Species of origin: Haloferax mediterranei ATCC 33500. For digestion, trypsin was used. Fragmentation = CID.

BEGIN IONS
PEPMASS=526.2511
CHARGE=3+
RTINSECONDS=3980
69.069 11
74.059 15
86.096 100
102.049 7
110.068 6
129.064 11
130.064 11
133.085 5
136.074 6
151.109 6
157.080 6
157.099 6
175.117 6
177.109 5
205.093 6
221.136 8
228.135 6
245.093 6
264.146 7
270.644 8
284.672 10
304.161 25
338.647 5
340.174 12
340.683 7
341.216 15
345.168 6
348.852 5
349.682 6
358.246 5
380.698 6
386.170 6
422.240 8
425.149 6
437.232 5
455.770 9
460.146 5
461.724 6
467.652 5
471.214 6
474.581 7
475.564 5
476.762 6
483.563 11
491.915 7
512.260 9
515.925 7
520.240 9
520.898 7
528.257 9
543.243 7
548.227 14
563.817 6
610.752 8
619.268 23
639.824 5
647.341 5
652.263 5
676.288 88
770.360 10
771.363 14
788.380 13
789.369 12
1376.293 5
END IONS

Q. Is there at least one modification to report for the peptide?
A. Yep: carbamidomethylation on C5.

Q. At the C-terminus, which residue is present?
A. R (arginine).

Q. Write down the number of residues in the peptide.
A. Its length is 13 residues.

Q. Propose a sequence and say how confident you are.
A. VQLWC[+57.0215]TIGAEDER
Confidence: 0.99
Could also be: none

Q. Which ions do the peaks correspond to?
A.
imm(T) 74.059
imm(L/I) 86.096
int GA 129.064
y(1) 175.117
b(2) 228.135
y(2) 304.161
y(6)++ 338.647
b(3) 341.216
parent-H2O+++ 520.240
y(4) 548.227
y(5) 619.268
y(6) 676.288
b(6)-H2O 770.360
b(6) 788.380
y(7) 789.369

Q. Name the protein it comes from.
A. Uncharacterized protein (HFX_0661, I3R2C5), residues 42 to 54.

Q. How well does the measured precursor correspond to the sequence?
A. The m/z should be 526.2523 in theory, so the error is -2.3 ppm.